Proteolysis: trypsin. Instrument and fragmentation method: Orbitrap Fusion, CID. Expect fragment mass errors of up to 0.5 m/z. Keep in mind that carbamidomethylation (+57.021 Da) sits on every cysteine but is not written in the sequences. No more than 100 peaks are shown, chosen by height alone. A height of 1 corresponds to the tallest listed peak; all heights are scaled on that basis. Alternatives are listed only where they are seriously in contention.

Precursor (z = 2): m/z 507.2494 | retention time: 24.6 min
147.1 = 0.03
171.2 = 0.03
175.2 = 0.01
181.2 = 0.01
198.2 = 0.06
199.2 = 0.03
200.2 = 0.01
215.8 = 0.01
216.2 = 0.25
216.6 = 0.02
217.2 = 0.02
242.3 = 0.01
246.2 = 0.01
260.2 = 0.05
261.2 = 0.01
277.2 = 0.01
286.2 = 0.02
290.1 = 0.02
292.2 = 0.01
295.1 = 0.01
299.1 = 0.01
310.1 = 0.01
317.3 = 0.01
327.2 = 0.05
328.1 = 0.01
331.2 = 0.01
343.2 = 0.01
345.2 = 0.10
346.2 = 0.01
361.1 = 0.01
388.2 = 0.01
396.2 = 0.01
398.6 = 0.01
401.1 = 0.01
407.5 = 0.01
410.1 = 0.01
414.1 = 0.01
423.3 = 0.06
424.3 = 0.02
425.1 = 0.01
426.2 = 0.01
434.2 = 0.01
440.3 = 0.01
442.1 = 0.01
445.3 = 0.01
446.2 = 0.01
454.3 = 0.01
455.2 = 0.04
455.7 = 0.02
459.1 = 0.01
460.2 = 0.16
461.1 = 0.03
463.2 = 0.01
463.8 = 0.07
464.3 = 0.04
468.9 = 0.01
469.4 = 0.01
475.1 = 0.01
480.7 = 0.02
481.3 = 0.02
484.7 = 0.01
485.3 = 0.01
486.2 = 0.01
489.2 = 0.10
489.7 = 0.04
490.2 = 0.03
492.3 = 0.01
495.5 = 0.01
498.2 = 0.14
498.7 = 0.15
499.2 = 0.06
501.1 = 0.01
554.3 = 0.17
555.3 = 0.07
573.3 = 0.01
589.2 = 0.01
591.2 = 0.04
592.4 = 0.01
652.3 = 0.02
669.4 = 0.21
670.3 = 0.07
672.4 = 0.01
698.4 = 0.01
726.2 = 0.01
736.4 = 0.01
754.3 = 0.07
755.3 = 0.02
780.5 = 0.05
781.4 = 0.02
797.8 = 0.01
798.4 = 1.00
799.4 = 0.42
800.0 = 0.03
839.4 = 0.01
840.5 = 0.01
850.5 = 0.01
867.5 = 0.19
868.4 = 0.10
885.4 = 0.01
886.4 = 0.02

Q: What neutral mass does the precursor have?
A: The expression (m/z − 1.00728) × 2 evaluates to 1012.484 Da.

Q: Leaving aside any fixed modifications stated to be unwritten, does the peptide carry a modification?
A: None to report.

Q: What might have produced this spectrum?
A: SKEDMYLK, near certain

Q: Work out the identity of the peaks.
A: 798.4 (y6) | 799.4 (y6 M+1) | 216.2 (b2) | 669.4 (y5) | 867.5 (b7) | 554.3 (y4) | 460.2 (b4) | 498.2 (p-H2O++) | 868.4 (b7 M+1) | 345.2 (b3) | 463.8 (y7++) | 555.3 (y4 M+1) | 670.3 (y5 M+1) | 754.3 (b6) | 198.2 (b2-H2O) | 423.3 (y3) | 327.2 (b3-H2O) | 260.2 (y2) | 780.5 (y6-H2O) | 591.2 (b5) | 461.1 (b4 M+1) | 147.1 (y1) | 755.3 (b6 M+1) | 424.3 (y3 M+1) | 592.4 (b5 M+1)

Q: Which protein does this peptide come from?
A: Photosystem II 12 kDa extrinsic protein (AB1Y20_023184, A0AB34JD60), residues 106 to 113.

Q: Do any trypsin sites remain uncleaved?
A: The sequence shows 1: after K2.

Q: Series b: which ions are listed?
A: b2, b3, b4, b5, b6 and b7.